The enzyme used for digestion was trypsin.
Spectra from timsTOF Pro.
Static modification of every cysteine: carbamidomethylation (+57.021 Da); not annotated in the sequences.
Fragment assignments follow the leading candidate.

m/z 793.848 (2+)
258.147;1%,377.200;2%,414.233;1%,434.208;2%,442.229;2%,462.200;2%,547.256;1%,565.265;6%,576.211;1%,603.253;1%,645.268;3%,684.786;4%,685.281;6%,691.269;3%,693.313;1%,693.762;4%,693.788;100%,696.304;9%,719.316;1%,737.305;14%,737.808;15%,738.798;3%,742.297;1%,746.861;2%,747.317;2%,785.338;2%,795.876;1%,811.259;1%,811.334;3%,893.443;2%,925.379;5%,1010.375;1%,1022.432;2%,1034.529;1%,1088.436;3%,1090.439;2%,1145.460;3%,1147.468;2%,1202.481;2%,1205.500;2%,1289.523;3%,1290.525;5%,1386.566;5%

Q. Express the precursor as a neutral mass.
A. Evaluating 2 × (m/z − 1.00728) gives 1585.681 Da.

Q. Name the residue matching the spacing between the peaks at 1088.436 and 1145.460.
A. With a residue mass of 57.021, glycine (G) matches the gap of 57.024.

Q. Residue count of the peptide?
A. It has 15 residues.

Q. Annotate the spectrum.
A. 377.200 y3 +TEK, 565.265 y5 +GM, 696.304 y6 +M, 811.334 y7 +D, 925.379 y8 +N, 1088.436 y9 +Y, 1145.460 y10 +G, 1202.481 y11 +G, 1289.523 y12 +S, 645.268 y12++, 1386.566 y13 +P, 693.788 y13++, 737.305 y14++ +S, 442.229 b5, 1022.432 b10, 258.147 y2-H2O, 547.256 y5-H2O, 684.786 y13-H2O++, 685.281 y13-NH3++, 414.233 a5, 785.338 parent-NH3++, 462.200 internal PSGGY, 737.808 y14++ 13C

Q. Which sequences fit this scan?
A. LSPSGGYNDMGMTEK
Probability correct: 99%
Also possible: none found

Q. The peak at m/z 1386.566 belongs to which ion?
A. The ion at m/z 1386.566 is y13, corresponding to the last 13 residues (PSGGYNDMGMTEK), charge 1+.